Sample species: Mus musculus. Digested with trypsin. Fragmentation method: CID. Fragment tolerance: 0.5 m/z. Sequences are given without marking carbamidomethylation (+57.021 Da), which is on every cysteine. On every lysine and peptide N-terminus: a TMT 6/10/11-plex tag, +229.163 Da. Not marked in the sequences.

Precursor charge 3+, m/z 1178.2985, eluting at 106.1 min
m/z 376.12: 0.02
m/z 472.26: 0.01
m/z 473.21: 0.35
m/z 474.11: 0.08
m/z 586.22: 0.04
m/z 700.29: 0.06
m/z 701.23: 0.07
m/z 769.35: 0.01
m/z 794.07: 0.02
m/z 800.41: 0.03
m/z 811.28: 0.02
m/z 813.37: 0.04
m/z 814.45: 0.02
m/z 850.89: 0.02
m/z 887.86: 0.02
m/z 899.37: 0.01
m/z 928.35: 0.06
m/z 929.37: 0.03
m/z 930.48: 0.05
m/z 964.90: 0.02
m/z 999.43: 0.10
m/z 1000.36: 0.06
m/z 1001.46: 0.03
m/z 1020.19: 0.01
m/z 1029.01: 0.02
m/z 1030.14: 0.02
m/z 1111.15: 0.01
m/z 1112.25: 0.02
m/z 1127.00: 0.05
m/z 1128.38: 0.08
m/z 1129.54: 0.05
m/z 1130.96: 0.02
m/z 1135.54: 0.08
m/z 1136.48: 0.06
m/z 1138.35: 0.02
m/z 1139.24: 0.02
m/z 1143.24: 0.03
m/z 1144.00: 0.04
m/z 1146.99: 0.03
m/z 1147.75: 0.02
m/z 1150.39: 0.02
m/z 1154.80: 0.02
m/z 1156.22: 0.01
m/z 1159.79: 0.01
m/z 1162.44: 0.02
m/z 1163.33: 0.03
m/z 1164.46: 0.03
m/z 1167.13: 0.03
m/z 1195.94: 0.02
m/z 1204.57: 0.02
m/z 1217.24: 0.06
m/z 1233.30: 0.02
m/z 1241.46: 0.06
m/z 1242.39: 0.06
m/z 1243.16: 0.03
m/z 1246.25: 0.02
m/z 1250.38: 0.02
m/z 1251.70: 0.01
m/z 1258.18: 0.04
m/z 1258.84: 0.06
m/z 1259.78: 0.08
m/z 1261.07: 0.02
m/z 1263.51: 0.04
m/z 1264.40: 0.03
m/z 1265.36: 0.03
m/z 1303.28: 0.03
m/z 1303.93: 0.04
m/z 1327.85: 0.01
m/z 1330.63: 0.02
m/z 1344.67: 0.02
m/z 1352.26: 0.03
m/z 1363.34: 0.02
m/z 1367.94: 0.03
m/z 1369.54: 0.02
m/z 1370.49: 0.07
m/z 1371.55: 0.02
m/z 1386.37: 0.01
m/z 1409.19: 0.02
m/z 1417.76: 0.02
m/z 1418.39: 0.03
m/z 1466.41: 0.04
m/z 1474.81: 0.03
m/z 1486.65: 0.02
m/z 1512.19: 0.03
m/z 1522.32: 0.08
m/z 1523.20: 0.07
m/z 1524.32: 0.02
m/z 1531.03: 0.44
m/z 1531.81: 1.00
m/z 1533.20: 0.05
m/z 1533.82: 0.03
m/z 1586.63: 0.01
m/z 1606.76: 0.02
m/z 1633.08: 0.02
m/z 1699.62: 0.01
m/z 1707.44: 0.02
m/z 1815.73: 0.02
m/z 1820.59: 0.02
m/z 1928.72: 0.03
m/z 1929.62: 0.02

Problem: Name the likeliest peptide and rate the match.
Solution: EITQVQSLIQDTNDINDITYADLNLPK (0.99)

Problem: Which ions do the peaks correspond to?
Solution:
m/z 376.12: y1
m/z 473.21: y2
m/z 586.22: y3
m/z 700.29: y4
m/z 813.37: y5
m/z 999.43: y7
m/z 1162.44: y8
m/z 1263.51: y9
m/z 1259.78: y20(2+)
m/z 701.23: b4
m/z 800.41: b5
m/z 1128.38: b8
m/z 1241.46: b9
m/z 1135.54: b18(2+)
m/z 1531.03: y25(2+) or b25(2+)
m/z 474.11: y2+i
m/z 814.45: y5+i
m/z 1000.36: y7+i
m/z 1129.54: b8+i
m/z 1264.40: y9+i

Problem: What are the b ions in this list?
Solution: b4, b5, b8, b9 and b18.

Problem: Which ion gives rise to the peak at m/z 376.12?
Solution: Identity of m/z 376.12: y1 - the last residue (K), charge 1+.

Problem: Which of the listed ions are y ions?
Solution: y1, y2, y3, y4, y5, y7, y8, y9 and y20.

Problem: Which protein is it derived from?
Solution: Tyrosine-protein phosphatase non-receptor type substrate 1 (Sirpa, P97797), residues 421 to 447.